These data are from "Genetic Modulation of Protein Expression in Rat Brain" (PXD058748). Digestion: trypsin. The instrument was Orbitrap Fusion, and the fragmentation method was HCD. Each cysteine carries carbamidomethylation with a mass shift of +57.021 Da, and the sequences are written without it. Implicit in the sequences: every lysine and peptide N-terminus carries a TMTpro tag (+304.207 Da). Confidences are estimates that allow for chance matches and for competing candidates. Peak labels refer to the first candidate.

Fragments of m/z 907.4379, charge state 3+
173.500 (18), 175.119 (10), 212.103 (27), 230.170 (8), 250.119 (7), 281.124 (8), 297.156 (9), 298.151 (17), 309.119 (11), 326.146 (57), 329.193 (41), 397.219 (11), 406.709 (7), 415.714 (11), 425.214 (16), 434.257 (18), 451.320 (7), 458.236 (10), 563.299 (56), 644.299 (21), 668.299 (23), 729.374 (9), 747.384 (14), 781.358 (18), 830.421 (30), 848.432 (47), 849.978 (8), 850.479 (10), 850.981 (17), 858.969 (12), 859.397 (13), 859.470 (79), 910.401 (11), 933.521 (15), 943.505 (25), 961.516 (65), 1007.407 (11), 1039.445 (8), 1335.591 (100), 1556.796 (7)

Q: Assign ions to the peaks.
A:
175.12  y1 +R
329.19  y3 +PG
458.24  y4 +E
644.30  y6 +GE
781.36  y7 +H
910.40  y8 +E
1039.45  y9 +E
1335.59  y12 +PAQ
668.30  y12++
434.26  b1 +E
563.30  b2 +E
747.38  b4 +PS
848.43  b5 +T
961.52  b6 +L
729.37  b4-H2O
830.42  b5-H2O
943.51  b6-H2O
933.52  a6
212.10  int PN
297.16  int PAQ
326.15  int PNN
425.21  int PNNV

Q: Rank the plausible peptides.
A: EEPSTLPNNVPAQEEHGEEPGR
P(correct): 99%

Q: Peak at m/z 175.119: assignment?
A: At m/z 175.119: y1, corresponding to the last residue (R), charge 1+.

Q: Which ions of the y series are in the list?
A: y1, y3, y4, y6, y7, y8, y9 and y12.